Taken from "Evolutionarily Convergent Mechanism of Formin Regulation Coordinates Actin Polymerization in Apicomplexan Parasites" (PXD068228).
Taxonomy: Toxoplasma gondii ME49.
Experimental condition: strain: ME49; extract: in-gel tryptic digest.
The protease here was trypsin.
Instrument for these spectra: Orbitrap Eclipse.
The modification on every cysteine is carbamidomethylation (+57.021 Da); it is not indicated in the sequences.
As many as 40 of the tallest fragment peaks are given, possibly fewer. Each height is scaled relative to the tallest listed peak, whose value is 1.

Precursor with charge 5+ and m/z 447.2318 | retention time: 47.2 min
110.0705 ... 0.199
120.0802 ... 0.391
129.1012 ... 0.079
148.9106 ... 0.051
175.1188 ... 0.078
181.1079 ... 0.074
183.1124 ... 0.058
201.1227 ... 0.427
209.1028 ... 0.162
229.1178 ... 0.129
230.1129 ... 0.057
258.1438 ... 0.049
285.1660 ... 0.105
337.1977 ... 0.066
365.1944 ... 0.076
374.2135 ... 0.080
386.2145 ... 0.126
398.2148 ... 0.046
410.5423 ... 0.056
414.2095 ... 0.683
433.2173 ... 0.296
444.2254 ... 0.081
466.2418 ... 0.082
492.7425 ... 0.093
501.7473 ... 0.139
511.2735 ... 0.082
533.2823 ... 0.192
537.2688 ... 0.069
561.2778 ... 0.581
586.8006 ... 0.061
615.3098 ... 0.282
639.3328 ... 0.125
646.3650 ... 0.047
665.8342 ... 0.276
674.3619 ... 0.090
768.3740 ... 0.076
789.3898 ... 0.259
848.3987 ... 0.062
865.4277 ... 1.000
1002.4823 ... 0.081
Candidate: RQEFLDLTGVAHPEQHAQR [99%]
Modifications: none; Calculated mass: 2231.1196 Da; Explained intensity: 94%; Bonds covered: 16 of 18; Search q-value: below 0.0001; Taxon: Toxoplasma gondii; Measured neutral mass: 2231.123 Da; Order not shown by the fragments: R1-Q2, A17-Q18
Assignments:
110.0705 ... 0.199 (Imm-H)
120.0802 ... 0.391 (Imm-F)
129.1012 ... 0.079 (?)
148.9106 ... 0.051 (?)
175.1188 ... 0.078 (y1)
181.1079 ... 0.074 (internal AH-CO)
183.1124 ... 0.058 (?)
201.1227 ... 0.427 (internal LD-CO)
209.1028 ... 0.162 (internal AH)
229.1178 ... 0.129 (internal LD)
230.1129 ... 0.057 (?)
258.1438 ... 0.049 (internal TGV)
285.1660 ... 0.105 (b2)
337.1977 ... 0.066 (?)
365.1944 ... 0.076 (internal GVAH)
374.2135 ... 0.080 (y3)
386.2145 ... 0.126 (a3)
398.2148 ... 0.046 (?)
410.5423 ... 0.056 (y11+++)
414.2095 ... 0.683 (b3)
433.2173 ... 0.296 (y7++)
444.2254 ... 0.081 (y12+++)
466.2418 ... 0.082 (?)
492.7425 ... 0.093 (y8-H2O++)
501.7473 ... 0.139 (y8++)
511.2735 ... 0.082 (y4)
533.2823 ... 0.192 (a4)
537.2688 ... 0.069 (y9++)
561.2778 ... 0.581 (b4)
586.8006 ... 0.061 (y10++)
615.3098 ... 0.282 (y11++)
639.3328 ... 0.125 (y5)
646.3650 ... 0.047 (a5)
665.8342 ... 0.276 (y12++)
674.3619 ... 0.090 (b5)
768.3740 ... 0.076 (y6)
789.3898 ... 0.259 (b6)
848.3987 ... 0.062 (y7-NH3)
865.4277 ... 1.000 (y7)
1002.4823 ... 0.081 (y8)